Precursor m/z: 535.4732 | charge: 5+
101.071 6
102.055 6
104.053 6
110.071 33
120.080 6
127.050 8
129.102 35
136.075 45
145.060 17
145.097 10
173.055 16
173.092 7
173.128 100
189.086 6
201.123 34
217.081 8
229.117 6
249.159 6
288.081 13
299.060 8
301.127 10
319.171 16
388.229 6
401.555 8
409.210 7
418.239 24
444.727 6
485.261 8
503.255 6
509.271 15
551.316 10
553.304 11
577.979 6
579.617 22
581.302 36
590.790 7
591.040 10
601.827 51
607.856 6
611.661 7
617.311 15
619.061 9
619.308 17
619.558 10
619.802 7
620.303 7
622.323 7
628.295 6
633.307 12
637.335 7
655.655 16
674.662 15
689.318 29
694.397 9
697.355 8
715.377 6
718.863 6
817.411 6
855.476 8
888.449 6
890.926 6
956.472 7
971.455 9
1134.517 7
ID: SLLSGNHIAYDYHPPADKLYVGSR
Confidence: 90%
Modified residues: none
Theoretical neutral mass: 2672.3347 Da
Mass error: -1.9 ppm
Intensity explained: 49%
Backbone bonds with an ion: 8 of 23
From protein: Histone-lysine N-methyltransferase SETDB1 (SETDB1, Q15047)
Residues: 240-263
Interpreted peaks:
101.071 6 ?
102.055 6 ?
104.053 6 ?
110.071 33 immonium H
120.080 6 ?
127.050 8 int. SG-18
129.102 35 ?
136.075 45 immonium Y
145.060 17 int. SG
145.097 10 ?
173.055 16 ?
173.092 7 ?
173.128 100 a2
189.086 6 ?
201.123 34 b2
217.081 8 ?
229.117 6 ?
249.159 6 ?
288.081 13 ?
299.060 8 ?
301.127 10 int. YH
319.171 16 y3
388.229 6 ?
401.555 8 y11^3+
409.210 7 ?
418.239 24 y4
444.727 6 ?
485.261 8 ?
503.255 6 ?
509.271 15 int. PPADK
551.316 10 ?
553.304 11 y10^2+
577.979 6 ?
579.617 22 b16^3+
581.302 36 y5
590.790 7 ?
591.040 10 ?
601.827 51 y11^2+
607.856 6 ?
611.661 7 ?
617.311 15 ?
619.061 9 ?
619.308 17 ?
619.558 10 ?
619.802 7 ?
620.303 7 ?
622.323 7 ?
628.295 6 ?
633.307 12 ?
637.335 7 ?
655.655 16 ?
674.662 15 ?
689.318 29 ?
694.397 9 ?
697.355 8 ?
715.377 6 ?
718.863 6 ?
817.411 6 ?
855.476 8 ?
888.449 6 ?
890.926 6 y15^2+
956.472 7 ?
971.455 9 ?
1134.517 7 ?

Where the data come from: Organism: Homo sapiens. The sample: extract: whole proteome; method: triplex SILAC (light/medium/heavy), basic reversed-phase fractionation, Q Exactive; silac mix: light lenalidomide 1 uM, medium lenalidomide 10 uM, heavy DMSO; fraction: 14. The proteins had been digested by trypsin. Precursors were fragmented using HCD.